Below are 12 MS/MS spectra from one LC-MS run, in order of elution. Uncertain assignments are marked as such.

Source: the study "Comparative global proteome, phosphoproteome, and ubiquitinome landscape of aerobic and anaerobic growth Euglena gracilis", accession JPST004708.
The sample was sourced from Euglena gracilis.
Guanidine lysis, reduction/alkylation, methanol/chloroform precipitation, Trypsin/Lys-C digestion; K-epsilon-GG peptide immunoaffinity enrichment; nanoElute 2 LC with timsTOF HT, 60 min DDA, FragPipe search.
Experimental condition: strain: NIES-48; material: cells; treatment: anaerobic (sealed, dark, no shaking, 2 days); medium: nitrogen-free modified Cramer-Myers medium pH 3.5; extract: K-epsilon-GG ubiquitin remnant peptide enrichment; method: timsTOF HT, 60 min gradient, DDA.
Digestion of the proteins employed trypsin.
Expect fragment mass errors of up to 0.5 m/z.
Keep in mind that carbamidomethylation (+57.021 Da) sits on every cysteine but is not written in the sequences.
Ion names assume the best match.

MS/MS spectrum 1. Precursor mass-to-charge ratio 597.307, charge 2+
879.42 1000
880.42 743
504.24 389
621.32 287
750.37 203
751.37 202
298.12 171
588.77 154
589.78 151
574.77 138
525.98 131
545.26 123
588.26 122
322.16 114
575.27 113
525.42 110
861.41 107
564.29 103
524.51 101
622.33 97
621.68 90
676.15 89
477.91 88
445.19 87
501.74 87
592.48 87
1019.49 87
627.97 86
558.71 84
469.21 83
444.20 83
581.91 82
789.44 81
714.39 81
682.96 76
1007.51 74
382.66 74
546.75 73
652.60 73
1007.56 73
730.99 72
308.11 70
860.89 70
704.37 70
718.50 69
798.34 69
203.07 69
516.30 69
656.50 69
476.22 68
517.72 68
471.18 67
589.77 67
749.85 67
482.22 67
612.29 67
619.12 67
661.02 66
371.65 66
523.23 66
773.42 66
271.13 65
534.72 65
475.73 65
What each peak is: 322.16 is y2 | 564.29 is y3 | 621.32 is y4 | 750.37 is y5 | 879.42 is y6 | 1007.51 is y7 | 504.24 is y7++ | 444.20 is b3 | 1019.49 is b7 | 861.41 is y6-H2O | 298.12 is b2-NH3 | 612.29 is b5-H2O | 545.26 is a4 | 588.26 is p-H2O++
Top candidate: WKEEGK(+114.04)FR
Estimated confidence: 99%
Modifications: a diglycine remnant of ubiquitin on K6
Protein: Large ribosomal subunit protein uL16 (RPL10, Q39724)
Location: 184-191

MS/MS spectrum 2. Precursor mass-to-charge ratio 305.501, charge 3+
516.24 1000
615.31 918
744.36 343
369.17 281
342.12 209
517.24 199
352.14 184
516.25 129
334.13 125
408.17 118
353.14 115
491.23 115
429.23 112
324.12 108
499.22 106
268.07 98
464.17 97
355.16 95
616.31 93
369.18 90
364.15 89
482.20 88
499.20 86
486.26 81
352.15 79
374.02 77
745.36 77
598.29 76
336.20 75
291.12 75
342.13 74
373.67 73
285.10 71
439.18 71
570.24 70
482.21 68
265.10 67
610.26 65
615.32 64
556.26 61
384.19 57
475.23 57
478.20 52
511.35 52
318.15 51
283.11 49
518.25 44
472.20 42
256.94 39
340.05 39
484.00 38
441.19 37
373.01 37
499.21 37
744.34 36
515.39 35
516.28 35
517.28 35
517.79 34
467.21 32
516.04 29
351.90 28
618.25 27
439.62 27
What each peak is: 369.17 is y3 | 516.24 is y4 | 615.31 is y5 | 744.36 is y6 | 408.17 is y7++ | 342.12 is b6++ | 352.14 is y3-NH3 | 499.22 is y4-NH3 | 745.36 is y6 isotope
Top candidate: VAEVFHGR
Estimated confidence: 90%
Modifications: none

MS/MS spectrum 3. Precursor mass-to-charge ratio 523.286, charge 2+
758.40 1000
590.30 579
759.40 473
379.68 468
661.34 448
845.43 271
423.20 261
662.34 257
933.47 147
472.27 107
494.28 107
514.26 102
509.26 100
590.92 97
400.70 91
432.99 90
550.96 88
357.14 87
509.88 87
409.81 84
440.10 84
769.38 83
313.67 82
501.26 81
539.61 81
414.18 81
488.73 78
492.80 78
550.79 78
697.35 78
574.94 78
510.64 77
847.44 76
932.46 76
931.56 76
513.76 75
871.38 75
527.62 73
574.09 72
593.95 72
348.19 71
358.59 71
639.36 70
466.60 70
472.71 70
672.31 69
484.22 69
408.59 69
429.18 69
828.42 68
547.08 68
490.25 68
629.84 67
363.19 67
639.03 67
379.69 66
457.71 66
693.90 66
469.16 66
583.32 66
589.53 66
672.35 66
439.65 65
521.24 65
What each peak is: 590.30 is y5 | 661.34 is y6 | 758.40 is y7 | 379.68 is y7++ | 845.43 is y8 | 423.20 is y8++ | 932.46 is y9 | 871.38 is b9 | 472.27 is y4-NH3 | 828.42 is y8-NH3 | 357.14 is a4 | 514.26 is p-H2O++ | 759.40 is y7 isotope
Top candidate: LSSPATLNSR
Estimated confidence: 90%
Modifications: none
Protein: Trypsin (P00761)
Location: 98-107

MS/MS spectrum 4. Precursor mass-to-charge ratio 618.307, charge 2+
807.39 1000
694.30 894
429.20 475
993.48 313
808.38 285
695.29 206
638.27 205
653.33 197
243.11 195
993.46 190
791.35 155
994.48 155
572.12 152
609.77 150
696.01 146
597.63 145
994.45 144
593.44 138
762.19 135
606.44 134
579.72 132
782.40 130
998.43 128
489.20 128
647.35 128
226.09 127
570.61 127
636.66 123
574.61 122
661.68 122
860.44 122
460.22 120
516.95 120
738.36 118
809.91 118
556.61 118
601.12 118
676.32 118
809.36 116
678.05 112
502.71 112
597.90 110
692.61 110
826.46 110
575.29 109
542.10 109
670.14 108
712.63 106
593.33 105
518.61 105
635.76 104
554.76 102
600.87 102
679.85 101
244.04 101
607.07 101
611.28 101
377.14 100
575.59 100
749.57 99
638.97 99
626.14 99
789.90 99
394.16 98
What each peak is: 377.14 is y3 | 694.30 is y6 | 807.39 is y7 | 993.48 is y8 | 243.11 is b2 | 429.20 is b3 | 676.32 is y6-H2O | 226.09 is b2-NH3 | 695.29 is y6 isotope | 808.38 is y7 isotope | 994.45 is y8 isotope
Top candidate: NKWLGPYSDR
Estimated confidence: 65%

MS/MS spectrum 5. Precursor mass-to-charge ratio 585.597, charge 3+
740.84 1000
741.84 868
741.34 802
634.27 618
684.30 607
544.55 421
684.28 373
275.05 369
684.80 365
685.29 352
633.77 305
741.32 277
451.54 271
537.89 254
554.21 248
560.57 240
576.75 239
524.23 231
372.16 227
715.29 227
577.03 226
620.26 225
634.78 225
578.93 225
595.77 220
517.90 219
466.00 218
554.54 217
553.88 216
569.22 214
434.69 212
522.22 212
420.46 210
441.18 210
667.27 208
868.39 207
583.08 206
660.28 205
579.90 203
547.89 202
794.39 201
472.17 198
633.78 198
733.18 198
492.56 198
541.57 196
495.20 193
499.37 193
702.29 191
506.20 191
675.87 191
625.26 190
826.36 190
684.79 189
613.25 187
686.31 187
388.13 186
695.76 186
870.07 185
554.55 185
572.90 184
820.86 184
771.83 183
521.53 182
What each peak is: 868.39 is y8 | 434.69 is y8++ | 576.75 is y10++ | 634.27 is y11++ | 684.30 is y12++ | 740.84 is y13++ | 820.86 is y14++ | 275.05 is b2 | 388.13 is b3
Top candidate: NCLTNFHGM(+15.99)SLTTDK
Estimated confidence: 80%

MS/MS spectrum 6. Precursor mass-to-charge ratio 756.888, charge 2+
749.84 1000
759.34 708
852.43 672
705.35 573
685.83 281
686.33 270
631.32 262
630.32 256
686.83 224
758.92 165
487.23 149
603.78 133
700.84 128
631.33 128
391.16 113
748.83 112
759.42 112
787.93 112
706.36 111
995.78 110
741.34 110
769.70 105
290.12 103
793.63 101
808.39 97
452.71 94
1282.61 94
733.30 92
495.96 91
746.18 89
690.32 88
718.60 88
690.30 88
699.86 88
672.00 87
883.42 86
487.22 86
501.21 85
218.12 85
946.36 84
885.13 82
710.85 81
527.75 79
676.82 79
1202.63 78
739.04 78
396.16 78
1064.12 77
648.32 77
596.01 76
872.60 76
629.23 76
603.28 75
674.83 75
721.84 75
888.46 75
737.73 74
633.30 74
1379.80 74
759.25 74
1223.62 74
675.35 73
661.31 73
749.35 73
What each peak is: 218.12 is y2 | 648.32 is y6 | 705.35 is y7 | 852.43 is y8 | 1223.62 is y10 | 685.83 is y11++ | 290.12 is b3 | 661.31 is b5 | 808.39 is b6 | 501.21 is y5-H2O | 630.32 is y6-H2O | 631.32 is y6-NH3 | 603.28 is y10-H2O++ | 676.82 is y11-H2O++ | 391.16 is a4 | 633.30 is a5 | 706.36 is y7 isotope
Top candidate: AAFEK(+114.04)FGEITSAK
Estimated confidence: 90%
Modifications: a diglycine remnant of ubiquitin on K5
Protein: Polyadenylate-binding protein (PABP1A, A0AA51UB21)
Location: 313-325

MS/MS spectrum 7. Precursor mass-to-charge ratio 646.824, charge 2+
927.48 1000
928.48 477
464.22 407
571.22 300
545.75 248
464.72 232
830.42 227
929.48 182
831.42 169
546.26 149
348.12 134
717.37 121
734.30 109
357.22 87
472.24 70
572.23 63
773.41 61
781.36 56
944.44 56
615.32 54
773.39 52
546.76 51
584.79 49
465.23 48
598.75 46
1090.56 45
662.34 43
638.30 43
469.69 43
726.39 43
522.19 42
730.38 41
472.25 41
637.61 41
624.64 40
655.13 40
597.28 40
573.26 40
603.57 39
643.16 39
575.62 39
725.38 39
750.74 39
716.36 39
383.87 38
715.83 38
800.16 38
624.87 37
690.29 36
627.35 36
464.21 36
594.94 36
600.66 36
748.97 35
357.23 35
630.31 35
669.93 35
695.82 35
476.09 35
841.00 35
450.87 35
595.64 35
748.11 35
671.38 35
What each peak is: 357.22 is y3 | 472.24 is y4 | 716.36 is y6 | 773.41 is y7 | 830.42 is y8 | 927.48 is y9 | 464.22 is y9++ | 1090.56 is y10 | 545.75 is y10++ | 348.12 is b3-H2O | 928.48 is y9 isotope
Top candidate: TTYPGGPFDPLK
Estimated confidence: 95%
Modifications: none
Protein: Chloroplast light-harvesting complex II protein (Lhcbm10, A8HPH1)

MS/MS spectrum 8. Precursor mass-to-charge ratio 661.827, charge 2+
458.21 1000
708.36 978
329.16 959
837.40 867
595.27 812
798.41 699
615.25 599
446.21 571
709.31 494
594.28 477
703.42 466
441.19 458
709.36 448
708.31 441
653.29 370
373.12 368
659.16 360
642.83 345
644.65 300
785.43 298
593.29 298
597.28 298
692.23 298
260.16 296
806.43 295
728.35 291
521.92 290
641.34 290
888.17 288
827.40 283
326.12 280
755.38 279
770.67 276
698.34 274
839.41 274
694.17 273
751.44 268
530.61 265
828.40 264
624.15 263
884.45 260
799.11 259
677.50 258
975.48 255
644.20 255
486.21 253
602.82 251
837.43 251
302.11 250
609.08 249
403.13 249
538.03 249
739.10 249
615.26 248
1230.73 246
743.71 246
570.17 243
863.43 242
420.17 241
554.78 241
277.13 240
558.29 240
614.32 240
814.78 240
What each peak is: 329.16 is y3 | 595.27 is y5 | 708.36 is y6 | 837.40 is y7 | 373.12 is b3 | 486.21 is b4 | 615.25 is b5 | 728.35 is b6 | 597.28 is b5-H2O | 839.41 is b7-H2O | 458.21 is a4 | 709.31 is y6 isotope
Top candidate: (-17.03)-QFNIEIEHPGR
Estimated confidence: 60%

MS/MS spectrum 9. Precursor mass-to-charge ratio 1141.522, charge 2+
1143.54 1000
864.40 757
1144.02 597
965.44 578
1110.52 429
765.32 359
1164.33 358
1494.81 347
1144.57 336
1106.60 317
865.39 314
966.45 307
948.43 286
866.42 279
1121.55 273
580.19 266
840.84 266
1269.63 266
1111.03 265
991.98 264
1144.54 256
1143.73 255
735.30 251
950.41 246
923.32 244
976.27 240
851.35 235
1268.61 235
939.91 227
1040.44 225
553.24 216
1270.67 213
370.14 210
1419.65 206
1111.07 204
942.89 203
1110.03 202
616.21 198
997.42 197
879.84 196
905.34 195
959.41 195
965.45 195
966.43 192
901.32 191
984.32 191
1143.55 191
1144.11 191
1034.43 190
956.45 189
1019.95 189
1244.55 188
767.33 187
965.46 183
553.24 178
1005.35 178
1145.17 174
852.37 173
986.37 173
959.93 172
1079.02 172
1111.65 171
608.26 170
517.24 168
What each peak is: 553.24 is y5 | 767.33 is y7 | 864.40 is y8 | 965.44 is y9 | 1121.55 is y11 | 1268.61 is y12 | 851.35 is b8 | 948.43 is y9-NH3 | 997.42 is b9-NH3 | 1143.54 is b10-H2O | 1144.54 is b10-NH3 | 608.26 is a6 | 986.37 is a9 | 865.39 is y8 isotope
Top candidate: IAYGCAQSYFGVTPDVTTM(+15.99)GK
Estimated confidence: 70%

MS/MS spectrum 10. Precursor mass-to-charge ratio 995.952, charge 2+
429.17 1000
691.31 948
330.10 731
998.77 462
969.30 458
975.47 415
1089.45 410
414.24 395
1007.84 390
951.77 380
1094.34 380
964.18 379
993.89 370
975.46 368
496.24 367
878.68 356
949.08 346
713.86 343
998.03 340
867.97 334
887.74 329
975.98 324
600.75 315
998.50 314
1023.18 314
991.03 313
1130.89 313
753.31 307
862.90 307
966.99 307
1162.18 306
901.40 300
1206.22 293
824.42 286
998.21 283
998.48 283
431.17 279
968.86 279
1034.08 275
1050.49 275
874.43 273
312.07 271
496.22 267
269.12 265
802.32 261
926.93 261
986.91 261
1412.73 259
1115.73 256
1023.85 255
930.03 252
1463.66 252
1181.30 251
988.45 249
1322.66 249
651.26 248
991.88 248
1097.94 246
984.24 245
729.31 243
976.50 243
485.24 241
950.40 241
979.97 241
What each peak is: 414.24 is y4 | 600.75 is y10++ | 651.26 is y11++ | 1463.66 is y12 | 330.10 is b3 | 429.17 is b4 | 691.31 is b6 | 312.07 is b3-H2O | 986.91 is p-H2O++
Top candidate: DVDVVYTDSWM(+15.99)SYGIPK
Estimated confidence: 30%

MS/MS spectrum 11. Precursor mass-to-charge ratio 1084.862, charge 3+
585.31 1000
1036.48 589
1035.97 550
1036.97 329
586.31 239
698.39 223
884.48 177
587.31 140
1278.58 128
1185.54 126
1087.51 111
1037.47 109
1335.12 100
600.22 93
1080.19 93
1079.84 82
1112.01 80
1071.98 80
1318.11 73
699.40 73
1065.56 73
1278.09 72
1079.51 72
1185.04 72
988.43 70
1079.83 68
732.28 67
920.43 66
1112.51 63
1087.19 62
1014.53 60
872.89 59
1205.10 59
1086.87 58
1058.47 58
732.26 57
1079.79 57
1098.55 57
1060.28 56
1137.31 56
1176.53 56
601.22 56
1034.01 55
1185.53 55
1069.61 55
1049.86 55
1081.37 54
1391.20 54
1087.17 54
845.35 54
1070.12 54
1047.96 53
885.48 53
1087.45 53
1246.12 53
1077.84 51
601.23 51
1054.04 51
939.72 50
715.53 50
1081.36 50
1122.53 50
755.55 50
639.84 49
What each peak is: 585.31 is y5 | 698.39 is y6 | 884.48 is y7 | 1112.51 is y9 | 1034.01 is y16++ | 732.28 is b6 | 845.35 is b7 | 1058.47 is b9 | 1185.04 is b19++ | 1278.58 is b20++ | 1035.97 is y25-H2O+++ | 586.31 is y5 isotope | 699.40 is y6 isotope | 885.48 is y7 isotope
Top candidate: EVDEQMLNVQNK(+114.04)NSSYFVEWIPNNIK
Estimated confidence: 90%
Modifications: a diglycine remnant of ubiquitin on K12

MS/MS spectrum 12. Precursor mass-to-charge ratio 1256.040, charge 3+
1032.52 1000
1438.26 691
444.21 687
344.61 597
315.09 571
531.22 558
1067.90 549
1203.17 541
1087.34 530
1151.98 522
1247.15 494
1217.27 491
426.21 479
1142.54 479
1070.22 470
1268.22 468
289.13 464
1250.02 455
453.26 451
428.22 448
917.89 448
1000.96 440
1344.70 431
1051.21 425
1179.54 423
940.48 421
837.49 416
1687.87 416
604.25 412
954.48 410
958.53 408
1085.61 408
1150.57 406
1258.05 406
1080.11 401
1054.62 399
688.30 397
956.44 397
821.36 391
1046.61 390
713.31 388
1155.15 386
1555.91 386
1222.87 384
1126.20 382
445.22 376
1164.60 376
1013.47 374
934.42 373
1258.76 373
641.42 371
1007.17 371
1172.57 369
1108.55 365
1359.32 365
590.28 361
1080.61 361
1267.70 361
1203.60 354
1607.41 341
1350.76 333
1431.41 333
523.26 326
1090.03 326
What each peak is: none
Top candidate: not identified